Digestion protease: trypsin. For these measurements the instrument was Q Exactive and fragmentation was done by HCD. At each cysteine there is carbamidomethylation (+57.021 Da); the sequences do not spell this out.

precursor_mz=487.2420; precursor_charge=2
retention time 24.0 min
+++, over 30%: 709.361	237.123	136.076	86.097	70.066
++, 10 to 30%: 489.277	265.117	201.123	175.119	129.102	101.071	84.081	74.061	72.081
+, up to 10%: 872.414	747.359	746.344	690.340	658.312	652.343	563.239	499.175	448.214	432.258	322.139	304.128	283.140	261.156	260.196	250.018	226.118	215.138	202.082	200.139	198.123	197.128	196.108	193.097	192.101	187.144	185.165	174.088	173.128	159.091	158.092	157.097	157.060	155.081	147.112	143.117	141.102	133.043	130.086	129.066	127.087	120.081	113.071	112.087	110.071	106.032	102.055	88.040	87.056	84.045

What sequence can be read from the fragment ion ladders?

The precursor m/z of 487.2420 at charge 2+ translates to a neutral mass of 972.469 Da.

Reading from the C-terminal end, the y series starts at water plus a proton (19.018):
y1 175.119: +156.101 = R
y? 432.258: +257.139 = maybe E + K, or R + T; order not shown
y? 489.277: +57.019 = G
y? 652.343: +163.066 = Y
y? 709.361: +57.018 = G
y? 872.414: +163.053 = Y
Gap between the last y ion and the whole peptide (MH+): 101.06 = T

b series, N-terminal residue first, counted from a proton (1.007):
b2 265.117: +264.110 = maybe T + Y; order not shown
b3 322.139: +57.022 = G

Combined: TYGYG(257.139 Da)R. These steps give only the mass of each gap.

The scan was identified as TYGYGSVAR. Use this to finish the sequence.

SVA weighs 257.138, for the gap of 257.139.
Whole peptide: calculated 972.466 Da, measured 972.469.

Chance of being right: 0.99
Peak annotations:
- a2, 237.12
- y7, 709.36
- Imm-Y, 136.08
- Imm-V, 72.08
- y5, 489.28
- y1, 175.12
- a1, 74.06
- b2, 265.12
- y6, 652.34
- b3, 322.14
- y1-NH3, 158.09
- y8, 872.41
- b3-H2O, 304.13
- Imm-R-NH3, 112.09
- y4, 432.26